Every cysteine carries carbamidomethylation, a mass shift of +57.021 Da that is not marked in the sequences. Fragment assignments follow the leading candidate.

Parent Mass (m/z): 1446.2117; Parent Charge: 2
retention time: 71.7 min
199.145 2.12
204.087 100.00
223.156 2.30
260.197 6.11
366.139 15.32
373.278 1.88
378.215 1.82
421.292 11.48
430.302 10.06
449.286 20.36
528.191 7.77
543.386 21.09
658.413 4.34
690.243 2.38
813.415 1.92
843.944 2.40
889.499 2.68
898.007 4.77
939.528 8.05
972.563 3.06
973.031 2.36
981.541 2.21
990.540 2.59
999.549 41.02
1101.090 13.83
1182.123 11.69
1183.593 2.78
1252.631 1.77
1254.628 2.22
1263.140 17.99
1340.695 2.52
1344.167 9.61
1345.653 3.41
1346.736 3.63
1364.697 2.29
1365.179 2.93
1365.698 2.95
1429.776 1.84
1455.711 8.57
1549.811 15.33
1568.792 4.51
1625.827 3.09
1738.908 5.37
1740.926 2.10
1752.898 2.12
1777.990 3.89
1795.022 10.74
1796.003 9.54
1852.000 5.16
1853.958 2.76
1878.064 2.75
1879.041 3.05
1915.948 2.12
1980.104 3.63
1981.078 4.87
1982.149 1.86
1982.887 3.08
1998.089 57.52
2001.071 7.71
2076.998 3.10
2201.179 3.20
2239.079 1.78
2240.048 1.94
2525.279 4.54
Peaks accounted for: 260.197: y2 +IK; 373.278: y3 +L; 430.302: y4 +G; 543.386: y5 +I; 658.413: y6 +D; 972.563: y9 +SQV; 1346.736: y12 +PNY; 199.145: b2 +VV; 449.286: b4 +LH; 1252.631: b11; 421.292: a4; 204.087: oxonium HexNAc; 366.139: oxonium HexHexNAc; 528.191: oxonium Hex2HexNAc; 898.007: Y0^2+; 999.549: Y1^2+; 1101.090: Y2^2+; 1182.123: Y3^2+; 1263.140: Y4^2+; 1344.167: Y5^2+; 1795.022: Y0; 1998.089: Y1; 2201.179: Y2; 2525.279: Y4
Peptide candidates:
1) VVLHPN[+1095.3966]YSQVDIGLIK picked at isotope +1 0.90
Formula: C125H204N24O53
Calculated mass: 2889.4006 Da
Matched intensity: 72%
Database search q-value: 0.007
Source protein: Haptoglobin (HP, P00738)
Position in protein: 236-251
Neutral mass: 2890.409 Da (M+1 peak)
Stretches of unproven order: L3-H4, P5-Y7, S8-V10, I15-K16

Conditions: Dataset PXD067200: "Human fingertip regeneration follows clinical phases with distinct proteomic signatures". Source organism: Homo sapiens. Sample details: material: wound fluid; clinical group: fingertip amputation wound; treatment: silicone finger cap. For digestion, trypsin was used. Instrument of acquisition: Q Exactive HF.